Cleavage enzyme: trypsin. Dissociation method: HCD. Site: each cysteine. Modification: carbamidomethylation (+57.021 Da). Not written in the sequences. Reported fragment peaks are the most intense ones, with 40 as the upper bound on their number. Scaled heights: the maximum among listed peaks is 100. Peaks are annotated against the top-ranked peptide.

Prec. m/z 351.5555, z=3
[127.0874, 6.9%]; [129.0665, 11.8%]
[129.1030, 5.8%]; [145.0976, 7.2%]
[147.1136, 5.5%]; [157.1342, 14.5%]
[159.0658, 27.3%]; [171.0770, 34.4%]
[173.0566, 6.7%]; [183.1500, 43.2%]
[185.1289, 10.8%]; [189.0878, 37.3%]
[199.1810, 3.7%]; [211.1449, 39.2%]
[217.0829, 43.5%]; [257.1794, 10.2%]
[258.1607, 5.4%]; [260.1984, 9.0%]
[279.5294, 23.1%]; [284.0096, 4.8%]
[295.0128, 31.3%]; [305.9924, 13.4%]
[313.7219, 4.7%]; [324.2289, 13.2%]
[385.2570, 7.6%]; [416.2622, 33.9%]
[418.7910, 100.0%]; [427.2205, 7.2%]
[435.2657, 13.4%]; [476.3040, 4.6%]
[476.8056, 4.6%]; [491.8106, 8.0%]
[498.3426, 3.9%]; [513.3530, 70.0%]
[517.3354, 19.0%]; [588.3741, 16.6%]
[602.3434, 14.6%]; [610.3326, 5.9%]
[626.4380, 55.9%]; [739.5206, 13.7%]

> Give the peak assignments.
129.1030	y1-H2O
147.1136	y1
183.1500	int. PI-CO
189.0878	a2
211.1449	int. PI
217.0829	b2
257.1794	y4²⁺
279.5294	y7³⁺
313.7219	y5²⁺
324.2289	int. PIL
418.7910	y7²⁺
427.2205	b4
476.3040	y8²⁺
476.8056	y8²⁺ iso1
513.3530	y4
626.4380	y5
739.5206	y6

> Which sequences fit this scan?
TDPILPIRK, high